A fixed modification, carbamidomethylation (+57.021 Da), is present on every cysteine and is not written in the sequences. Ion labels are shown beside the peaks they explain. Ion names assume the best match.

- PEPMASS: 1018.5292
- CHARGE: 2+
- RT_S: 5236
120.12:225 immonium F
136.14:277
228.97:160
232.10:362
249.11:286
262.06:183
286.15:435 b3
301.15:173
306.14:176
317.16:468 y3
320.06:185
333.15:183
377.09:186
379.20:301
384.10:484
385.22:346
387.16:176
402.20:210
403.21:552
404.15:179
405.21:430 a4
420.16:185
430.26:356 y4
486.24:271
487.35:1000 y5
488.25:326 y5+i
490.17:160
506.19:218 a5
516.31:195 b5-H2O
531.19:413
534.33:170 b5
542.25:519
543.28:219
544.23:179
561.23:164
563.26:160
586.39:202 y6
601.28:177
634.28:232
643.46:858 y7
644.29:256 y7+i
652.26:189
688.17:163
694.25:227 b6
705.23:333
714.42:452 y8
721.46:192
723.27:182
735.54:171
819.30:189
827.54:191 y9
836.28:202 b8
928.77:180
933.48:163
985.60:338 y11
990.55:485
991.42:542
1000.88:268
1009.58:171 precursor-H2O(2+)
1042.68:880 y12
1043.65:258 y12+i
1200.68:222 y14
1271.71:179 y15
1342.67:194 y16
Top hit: IDGFTCAAGTGGTLAGVGLGLK
How sure: leaning, 70%
Other possibilities: IDGFTCAAGTGGTIAGVGLGLK, doubtful, 25%
These differ only by I and L, which have the same mass.
Neutral mass: 2035.044 Da

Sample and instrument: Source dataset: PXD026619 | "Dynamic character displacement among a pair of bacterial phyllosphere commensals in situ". Species in the dataset: Rhizobium sp. Leaf68 and Sphingomonas sp. Leaf257. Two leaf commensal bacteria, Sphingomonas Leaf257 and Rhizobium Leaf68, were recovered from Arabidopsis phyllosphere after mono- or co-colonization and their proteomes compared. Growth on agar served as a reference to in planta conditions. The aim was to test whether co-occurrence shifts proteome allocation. The protein sample was treated with trypsin for digestion. Which instrument and fragmentation? Orbitrap Fusion and HCD. Expect fragment mass errors of up to 0.5 m/z.